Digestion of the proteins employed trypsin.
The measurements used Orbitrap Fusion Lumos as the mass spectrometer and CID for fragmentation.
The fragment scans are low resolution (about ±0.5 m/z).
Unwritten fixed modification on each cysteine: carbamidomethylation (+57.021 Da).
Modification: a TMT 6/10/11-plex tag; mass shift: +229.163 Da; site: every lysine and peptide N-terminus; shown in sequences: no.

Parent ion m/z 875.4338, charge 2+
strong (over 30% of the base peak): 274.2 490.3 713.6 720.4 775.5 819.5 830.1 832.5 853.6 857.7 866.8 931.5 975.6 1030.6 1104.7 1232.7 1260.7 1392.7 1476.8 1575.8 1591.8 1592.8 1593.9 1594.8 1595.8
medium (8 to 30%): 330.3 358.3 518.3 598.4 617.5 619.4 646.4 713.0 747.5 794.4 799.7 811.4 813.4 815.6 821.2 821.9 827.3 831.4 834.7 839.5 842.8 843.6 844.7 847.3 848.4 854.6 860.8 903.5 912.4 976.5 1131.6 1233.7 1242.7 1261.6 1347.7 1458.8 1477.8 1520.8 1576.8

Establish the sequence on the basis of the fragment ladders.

The precursor at m/z 875.4338, charge 2+, has a neutral mass of 1748.853 Da.

y series, C-terminal residue first, counted from water plus a proton (19.018):
y2 274.2: +255.2 = a gap that may be R + V (this step gives no order)
y 619.4: +345.2 = a gap, left open
y 720.4: +101.0 = T
y 819.5: +99.1 = V
y 975.6: +156.1 = a gap that may be R, or G + V (this step gives no order)
y 1104.7: +129.1 = E
y 1232.7: +128.0 = Q
y 1392.7: +160.0 = C(+57.02)
From the final y ion to the whole peptide (MH+): 357.2 = Q with the terminal +229.16

b ladder as read from the N-terminus, with a proton (1.007) as the base:
b1 358.3: +357.3 = Q with the terminal +229.16
b2 518.3: +160.0 = C(+57.02)
b3 646.4: +128.1 = Q
b4 775.5: +129.1 = E
b5 832.5: +57.0 = G
b6 931.5: +99.0 = V
b7 1030.6: +99.1 = V
b8 1131.6: +101.0 = T
b9 1260.7: +129.1 = E
b10 1347.7: +87.0 = S
b11 1476.8: +129.1 = E
b12 1575.8: +99.0 = V
(MH+ - H2O) less the final b ion: 156.0 = R

Sequence matched: QCQEGVVTESEVR (theoretical mass 1748.857 Da).

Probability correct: 99%
Ions assigned: y2 at 274.2, a1 at 330.3, b1 at 358.3, y4 or a2 at 490.3, b2 at 518.3, y5 at 619.4, b3 at 646.4, y6 at 720.4, a4 at 747.5, b4 at 775.5, y7 at 819.5, b5 at 832.5, p-H2O^2 at 866.8, a6 at 903.5, b6 at 931.5, y9 at 975.6, y9+i at 976.5, b7 at 1030.6, y10 at 1104.7, b8 at 1131.6, y11 at 1232.7, y11+i at 1233.7, b9-H2O at 1242.7, b9 at 1260.7, b9+i at 1261.6, b10 at 1347.7, y12 at 1392.7, b11-H2O at 1458.8, b11 at 1476.8, b11+i at 1477.8, b12 at 1575.8, b12+i at 1576.8